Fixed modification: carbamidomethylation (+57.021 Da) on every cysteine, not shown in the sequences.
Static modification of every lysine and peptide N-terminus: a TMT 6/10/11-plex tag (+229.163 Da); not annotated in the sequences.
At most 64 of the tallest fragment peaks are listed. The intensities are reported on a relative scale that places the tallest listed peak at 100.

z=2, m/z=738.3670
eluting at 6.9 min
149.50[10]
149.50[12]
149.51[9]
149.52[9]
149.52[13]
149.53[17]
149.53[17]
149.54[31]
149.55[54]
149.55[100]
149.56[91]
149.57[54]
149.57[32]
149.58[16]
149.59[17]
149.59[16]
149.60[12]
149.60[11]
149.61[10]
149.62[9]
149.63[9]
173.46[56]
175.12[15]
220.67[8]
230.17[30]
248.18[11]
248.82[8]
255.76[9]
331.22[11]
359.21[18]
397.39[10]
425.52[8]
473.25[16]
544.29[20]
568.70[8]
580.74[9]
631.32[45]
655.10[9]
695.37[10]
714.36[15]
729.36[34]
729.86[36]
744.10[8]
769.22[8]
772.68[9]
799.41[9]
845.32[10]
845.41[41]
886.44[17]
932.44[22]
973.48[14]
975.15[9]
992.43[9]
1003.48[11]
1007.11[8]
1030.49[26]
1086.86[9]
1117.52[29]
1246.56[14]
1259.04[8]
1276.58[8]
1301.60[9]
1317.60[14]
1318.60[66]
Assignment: ENASPASSGPSSR
Posterior probability: 0.99
PTMs: only the fixed ones; Precursor mass error: -1.4 ppm; Share of listed intensity explained: 30%; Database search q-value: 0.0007; Observed mass: 1474.719 Da; Order not fixed by the main ion series: P5-A6, P10-S12
Fragment assignments:
| m/z | ion |
|---|---|
| 631.32 | b4 |
| 845.41 | y9 |
| 729.86 | p-H2O^2 iso1 |
| 729.36 | p-H2O^2 |
| 230.17 | intact tag |
| 1117.52 | y12 |
| 1030.49 | b9 |
| 932.44 | y10 |
| 544.29 | b3 |
| 359.21 | b1 |
| 886.44 | b7 |
| 473.25 | b2 |
| 175.12 | y1 |
| 973.48 | b8 |
| 331.22 | a1 |
| 1003.48 | y11 |
| 799.41 | b6 |

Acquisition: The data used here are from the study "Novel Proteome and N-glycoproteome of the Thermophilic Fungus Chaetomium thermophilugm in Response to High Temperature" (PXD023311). In terms of species, the sample is from Thermochaetoides thermophila. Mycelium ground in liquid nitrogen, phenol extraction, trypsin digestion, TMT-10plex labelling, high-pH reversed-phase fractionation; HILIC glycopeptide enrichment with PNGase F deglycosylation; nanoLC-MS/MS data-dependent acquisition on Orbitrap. Sample conditions: strain: CGMCC 3.17990; material: mycelium; medium: CCM medium; time: 3 days growth; temperature: 30, 50 and 55 °C mixed in one TMT set; fraction: 5. Enzyme: trypsin. Fragment spectra were generated by HCD and measured on Q Exactive Plus.